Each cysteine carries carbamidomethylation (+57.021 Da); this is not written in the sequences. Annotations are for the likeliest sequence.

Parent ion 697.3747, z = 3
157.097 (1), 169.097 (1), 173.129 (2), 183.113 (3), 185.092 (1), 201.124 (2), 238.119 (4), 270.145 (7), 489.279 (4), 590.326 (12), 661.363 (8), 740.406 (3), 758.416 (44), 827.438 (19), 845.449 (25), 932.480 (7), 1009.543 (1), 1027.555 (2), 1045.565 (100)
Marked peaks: no assignments
Suggested sequence: unknown

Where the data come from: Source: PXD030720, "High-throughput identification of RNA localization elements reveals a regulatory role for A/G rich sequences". Source species: Mus musculus. Experimental condition: material: RNA pull-down eluate from differentiated neuronal cell lysate; extract: desthiobiotinylated RNA affinity purification. The proteins were cleaved with trypsin. MS instrument: Q Exactive HF. Where isotope peaks gave a fragment's charge, it was converted to its singly charged m/z.